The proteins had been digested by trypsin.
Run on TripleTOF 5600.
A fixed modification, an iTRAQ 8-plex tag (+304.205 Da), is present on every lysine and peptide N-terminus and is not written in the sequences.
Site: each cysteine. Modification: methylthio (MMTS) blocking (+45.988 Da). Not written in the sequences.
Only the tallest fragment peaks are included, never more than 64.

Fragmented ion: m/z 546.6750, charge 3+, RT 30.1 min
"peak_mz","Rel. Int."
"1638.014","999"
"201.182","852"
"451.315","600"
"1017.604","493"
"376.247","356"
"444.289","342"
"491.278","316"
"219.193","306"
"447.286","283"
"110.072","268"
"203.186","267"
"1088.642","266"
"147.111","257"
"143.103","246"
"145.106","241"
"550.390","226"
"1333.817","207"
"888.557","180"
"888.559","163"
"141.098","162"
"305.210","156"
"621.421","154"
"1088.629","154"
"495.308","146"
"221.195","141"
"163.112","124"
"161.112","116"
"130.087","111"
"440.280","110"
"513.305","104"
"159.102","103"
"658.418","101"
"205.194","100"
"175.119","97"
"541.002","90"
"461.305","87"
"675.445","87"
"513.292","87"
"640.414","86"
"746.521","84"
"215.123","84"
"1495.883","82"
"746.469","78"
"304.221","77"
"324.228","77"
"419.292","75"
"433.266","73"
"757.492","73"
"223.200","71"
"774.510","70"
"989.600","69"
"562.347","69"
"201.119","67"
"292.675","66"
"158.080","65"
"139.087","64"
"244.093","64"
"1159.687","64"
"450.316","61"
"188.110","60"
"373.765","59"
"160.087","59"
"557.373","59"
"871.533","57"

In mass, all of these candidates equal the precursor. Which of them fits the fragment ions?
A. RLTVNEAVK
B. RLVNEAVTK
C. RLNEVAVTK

Answer: A, RLTVNEAVK. Totals of matched b and y ions: 9 for A, 2 for B and 2 for C.

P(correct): 0.99
Fragment matches: 451.315: y1; 550.390: y2; 621.421: y3; 461.305: b1; 675.445: b3; 774.510: b4; 888.557: b5; 1017.604: b6; 1088.642: b7; 1159.687: y8-H2O; 557.373: b2-NH3; 658.418: b3-NH3; 757.492: b4-NH3; 871.533: b5-NH3; 746.521: a4; 989.600: a6; 541.002: precursor-NH3³⁺; 1638.014: precursor; 305.210: intact tag